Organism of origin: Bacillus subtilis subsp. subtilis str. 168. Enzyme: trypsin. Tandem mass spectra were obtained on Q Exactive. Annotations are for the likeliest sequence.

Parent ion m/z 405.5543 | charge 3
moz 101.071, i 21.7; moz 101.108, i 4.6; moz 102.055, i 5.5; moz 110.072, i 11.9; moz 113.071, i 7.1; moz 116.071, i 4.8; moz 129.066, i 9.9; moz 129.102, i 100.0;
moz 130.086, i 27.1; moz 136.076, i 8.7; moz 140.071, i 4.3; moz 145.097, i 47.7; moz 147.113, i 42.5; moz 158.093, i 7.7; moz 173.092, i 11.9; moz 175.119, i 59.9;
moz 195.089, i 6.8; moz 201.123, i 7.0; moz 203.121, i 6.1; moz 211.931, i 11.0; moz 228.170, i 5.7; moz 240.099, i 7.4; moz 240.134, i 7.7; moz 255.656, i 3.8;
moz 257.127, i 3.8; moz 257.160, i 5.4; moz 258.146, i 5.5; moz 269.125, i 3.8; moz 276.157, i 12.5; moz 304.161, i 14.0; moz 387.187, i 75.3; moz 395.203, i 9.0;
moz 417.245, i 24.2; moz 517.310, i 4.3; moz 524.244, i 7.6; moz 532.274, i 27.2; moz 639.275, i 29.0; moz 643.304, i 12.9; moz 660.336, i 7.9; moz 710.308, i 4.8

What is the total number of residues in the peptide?
10 residues long.

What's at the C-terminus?
R (arginine).

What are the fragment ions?
175.119: y1 +R | 304.161: y2 +E | 417.245: y3 +L | 532.274: y4 +D | 660.336: y5 +Q | 228.170: b2 +VK | 158.093: y1-NH3 | 643.304: y5-NH3 | 101.071: imm Q | 101.108: imm K | 102.055: imm E

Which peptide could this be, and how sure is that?
- VKQQAQDLER [99%]